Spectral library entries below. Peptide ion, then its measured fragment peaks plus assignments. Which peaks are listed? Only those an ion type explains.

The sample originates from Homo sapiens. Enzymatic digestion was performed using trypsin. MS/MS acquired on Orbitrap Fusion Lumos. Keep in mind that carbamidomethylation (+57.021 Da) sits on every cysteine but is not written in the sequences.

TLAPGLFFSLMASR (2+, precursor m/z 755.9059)
141.102 [3] [AP-CO internal]
155.081 [25] [PG internal]
169.097 [2] [AP internal]
175.119 [4] [y1]
187.144 [59] [a2]
215.139 [53] [b2]
226.119 [6] [APG internal]
262.151 [4] [y2]
268.166 [31] [b3-H2O]
286.176 [11] [b3]
333.188 [7] [y3]
339.203 [5] [LAPG internal]
415.234 [11] [PGLF internal]
422.239 [2] [b5-H2O]
464.229 [10] [y4]
535.319 [3] [b6-H2O]
562.303 [5] [PGLFF internal]
577.313 [11] [y5]
604.319 [3] [y11-H2O^2]
613.324 [44] [y11^2]
648.842 [10] [y12^2]
664.345 [38] [y6]
811.412 [67] [y7]
958.480 [83] [y8]
1071.564 [19] [y9]
1128.585 [43] [y10]
1207.627 [2] [y11-H2O]
1208.620 [3] [y11-NH3]
1225.637 [100] [y11]
1296.674 [22] [y12]
ID confidence: 99%

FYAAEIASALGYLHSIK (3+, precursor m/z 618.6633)
201.087 [8] [AE internal]
235.108 [7] [YA internal]
272.124 [28] [AAE internal]
283.144 [100] [a2]
311.139 [27] [b2]
314.171 [10] [AEI internal]
347.228 [10] [y3]
382.177 [11] [b3]
385.208 [11] [AAEI internal]
484.289 [15] [y4]
580.326 [6] [y11^2]
582.256 [5] [b5]
597.372 [9] [y5]
636.867 [6] [y12^2]
695.335 [5] [b6]
736.911 [6] [y14^2]
760.430 [9] [y6]
772.427 [10] [y15^2]
817.459 [68] [y7]
930.541 [33] [y8]
1001.578 [22] [y9]
1088.612 [42] [y10]
1141.638 [4] [y11-H2O]
1159.649 [47] [y11]
1272.732 [8] [y12]
ID confidence: 99%